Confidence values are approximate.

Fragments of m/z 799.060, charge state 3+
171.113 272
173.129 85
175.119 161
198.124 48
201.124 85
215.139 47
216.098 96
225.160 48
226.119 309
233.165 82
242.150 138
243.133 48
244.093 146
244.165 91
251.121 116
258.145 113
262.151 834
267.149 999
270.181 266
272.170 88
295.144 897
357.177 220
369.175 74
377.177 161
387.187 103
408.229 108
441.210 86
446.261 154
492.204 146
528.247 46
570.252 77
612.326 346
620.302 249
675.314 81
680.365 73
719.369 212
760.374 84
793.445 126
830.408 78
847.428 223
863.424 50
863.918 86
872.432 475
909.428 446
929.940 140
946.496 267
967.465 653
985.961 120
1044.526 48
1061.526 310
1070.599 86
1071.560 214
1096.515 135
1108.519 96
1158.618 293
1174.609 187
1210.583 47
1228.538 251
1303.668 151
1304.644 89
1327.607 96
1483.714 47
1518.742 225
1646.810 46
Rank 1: FFLQDPQSQELDVQVKDDSR isolated at M+1 [very likely]
Formula: C104H160N28O37; Intensity explained: 58%; Species: Homo sapiens; Observed mass: 2394.158 Da (M+1 peak); Residues whose order the peaks leave open: S8-E10
Fragment matches: 175.119 = y1, 262.151 = y2, 377.177 = y3, 492.204 = y4, 620.302 = y5, 719.369 = y6, 847.428 = y7, 946.496 = y8, 1061.526 = y9, 1174.609 = y10, 1518.742 = y13, 1646.810 = y14, 872.432 = y15++, 929.940 = y16++, 295.144 = b2, 408.229 = b3, 830.408 = y7-NH3, 863.424 = y15-H2O++, 863.918 = y15-NH3++, 267.149 = a2, 198.124 = int. PQ-CO, 215.139 = int. EL-CO, 216.098 = int. QS, 226.119 = int. PQ, 242.150 = int. LQ, 243.133 = int. EL, 244.093 = int. QD, 357.177 = int. LQD, 441.210 = int. PQSQ, 570.252 = int. PQSQE

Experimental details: The origin of the sample is Homo sapiens. Sample conditions: material: colon mucosa biopsy (sigmoid); clinical group: ulcerative colitis (non-inflamed tissue); method: nanoLC C18, Q Exactive Plus, positive DDA, label-free. Cleaved with trypsin. Ions fragmented via HCD.